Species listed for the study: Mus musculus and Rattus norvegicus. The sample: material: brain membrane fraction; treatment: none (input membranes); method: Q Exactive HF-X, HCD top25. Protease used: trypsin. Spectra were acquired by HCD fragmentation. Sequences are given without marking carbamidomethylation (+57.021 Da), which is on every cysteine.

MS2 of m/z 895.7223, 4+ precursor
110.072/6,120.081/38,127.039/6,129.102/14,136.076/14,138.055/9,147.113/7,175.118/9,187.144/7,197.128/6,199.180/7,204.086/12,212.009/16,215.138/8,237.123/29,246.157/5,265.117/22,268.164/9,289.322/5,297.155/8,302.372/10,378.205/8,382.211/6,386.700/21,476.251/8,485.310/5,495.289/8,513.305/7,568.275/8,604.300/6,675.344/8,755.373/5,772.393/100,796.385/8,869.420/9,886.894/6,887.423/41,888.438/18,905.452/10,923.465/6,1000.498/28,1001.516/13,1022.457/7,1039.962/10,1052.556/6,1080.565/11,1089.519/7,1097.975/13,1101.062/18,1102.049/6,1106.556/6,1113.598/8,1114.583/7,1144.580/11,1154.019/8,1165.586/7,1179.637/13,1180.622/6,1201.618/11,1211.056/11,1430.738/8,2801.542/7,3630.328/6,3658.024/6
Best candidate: LTAAGVGPVQGEVLSPASDKGGLQSFLLDPAQTEAR
Confidence in the match: 90%
Error: +0.6 ppm
Matched intensity: 59%
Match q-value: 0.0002
Species: Mus musculus
Marked peaks:
772.393: y7
887.423: y8
120.081: imm. F
1000.498: y9
386.700: y7^2+
888.438: y8 M+1
1101.062: y21^2+
1179.637: b13
1001.516: y9 M+1
1080.565: b12
1144.580: y22^2+
268.164: b3-H2O
175.118: y1
869.420: y8-H2O
476.251: y4
1113.598: y10
215.138: b2
675.344: y6
495.289: b6-H2O
297.155: internal-PAQ
187.144: a2
1114.583: y10 M+1
513.305: b6
1052.556: y20^2+
382.211: internal-GPVQ
604.300: y5
1180.622: b13 M+1
197.128: b2-H2O
485.310: a6
755.373: y7-NH3
246.157: y2